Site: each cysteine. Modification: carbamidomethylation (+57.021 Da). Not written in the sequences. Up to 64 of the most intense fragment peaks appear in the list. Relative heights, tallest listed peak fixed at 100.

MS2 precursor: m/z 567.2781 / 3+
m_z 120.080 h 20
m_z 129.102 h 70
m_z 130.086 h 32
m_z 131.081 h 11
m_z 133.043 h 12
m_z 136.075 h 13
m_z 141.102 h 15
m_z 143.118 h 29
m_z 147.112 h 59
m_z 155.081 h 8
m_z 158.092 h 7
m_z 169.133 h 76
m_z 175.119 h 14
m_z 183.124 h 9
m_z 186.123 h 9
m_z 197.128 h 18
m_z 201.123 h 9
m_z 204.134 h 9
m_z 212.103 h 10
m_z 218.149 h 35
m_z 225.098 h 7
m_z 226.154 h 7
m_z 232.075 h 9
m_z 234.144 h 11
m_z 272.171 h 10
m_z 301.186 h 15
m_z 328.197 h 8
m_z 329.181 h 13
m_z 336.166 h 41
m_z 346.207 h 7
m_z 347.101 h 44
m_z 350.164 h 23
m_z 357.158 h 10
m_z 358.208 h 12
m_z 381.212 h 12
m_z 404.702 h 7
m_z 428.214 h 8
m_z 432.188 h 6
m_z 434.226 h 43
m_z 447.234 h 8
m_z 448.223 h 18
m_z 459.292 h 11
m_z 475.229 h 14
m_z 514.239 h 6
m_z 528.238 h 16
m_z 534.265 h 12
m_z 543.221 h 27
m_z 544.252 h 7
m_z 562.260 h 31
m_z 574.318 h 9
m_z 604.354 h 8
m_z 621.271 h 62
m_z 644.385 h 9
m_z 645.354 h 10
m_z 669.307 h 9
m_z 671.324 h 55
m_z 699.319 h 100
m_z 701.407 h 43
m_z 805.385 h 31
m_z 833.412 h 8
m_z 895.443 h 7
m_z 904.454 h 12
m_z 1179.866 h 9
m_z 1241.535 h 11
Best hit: (+26)-RYESHPVCADLQAK
Conf.: 85%
Alternatives: something else 15%
Modifications: an acetaldehyde adduct on the N-terminus | Matched intensity: 70% | Species: Homo sapiens | Observed mass: 1698.812 Da
Interpreted peaks:
m_z 120.080 h 20 ann ?
m_z 129.102 h 70 ann y1-H2O
m_z 130.086 h 32 ann y1-NH3
m_z 131.081 h 11 ann ?
m_z 133.043 h 12 ann imm. C(cam)
m_z 136.075 h 13 ann imm. Y
m_z 141.102 h 15 ann ?
m_z 143.118 h 29 ann ?
m_z 147.112 h 59 ann y1
m_z 155.081 h 8 ann ?
m_z 158.092 h 7 ann ?
m_z 169.133 h 76 ann int PV-CO
m_z 175.119 h 14 ann ?
m_z 183.124 h 9 ann b1
m_z 186.123 h 9 ann ?
m_z 197.128 h 18 ann int PV
m_z 201.123 h 9 ann y2-NH3
m_z 204.134 h 9 ann ?
m_z 212.103 h 10 ann ?
m_z 218.149 h 35 ann y2
m_z 225.098 h 7 ann int SH
m_z 226.154 h 7 ann ?
m_z 232.075 h 9 ann int CA
m_z 234.144 h 11 ann ?
m_z 272.171 h 10 ann ?
m_z 301.186 h 15 ann ?
m_z 328.197 h 8 ann y3-H2O
m_z 329.181 h 13 ann y3-NH3
m_z 336.166 h 41 ann ?
m_z 346.207 h 7 ann y3
m_z 347.101 h 44 ann int CAD
m_z 350.164 h 23 ann b5++
m_z 357.158 h 10 ann int PVC
m_z 358.208 h 12 ann ?
m_z 381.212 h 12 ann ?
m_z 404.702 h 7 ann ?
m_z 428.214 h 8 ann int ADLQ
m_z 432.188 h 6 ann ?
m_z 434.226 h 43 ann ?
m_z 447.234 h 8 ann a3
m_z 448.223 h 18 ann b7++
m_z 459.292 h 11 ann y4
m_z 475.229 h 14 ann b3
m_z 514.239 h 6 ann ?
m_z 528.238 h 16 ann b8++
m_z 534.265 h 12 ann a4
m_z 543.221 h 27 ann int PVCAD
m_z 544.252 h 7 ann b4-H2O
m_z 562.260 h 31 ann b4
m_z 574.318 h 9 ann y5
m_z 604.354 h 8 ann ?
m_z 621.271 h 62 ann b10++
m_z 644.385 h 9 ann ?
m_z 645.354 h 10 ann y6
m_z 669.307 h 9 ann ?
m_z 671.324 h 55 ann a5
m_z 699.319 h 100 ann b5
m_z 701.407 h 43 ann ?
m_z 805.385 h 31 ann y7
m_z 833.412 h 8 ann ?
m_z 895.443 h 7 ann b7
m_z 904.454 h 12 ann y8
m_z 1179.866 h 9 ann ?
m_z 1241.535 h 11 ann b10

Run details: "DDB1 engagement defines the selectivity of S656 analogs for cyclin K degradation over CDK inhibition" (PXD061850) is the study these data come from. The sample was obtained from Homo sapiens. Sample details: strain: OCI-AML5; material: cells. Protein digestion was performed with trypsin. Tandem mass spectra were obtained on Q Exactive HF by means of HCD fragmentation.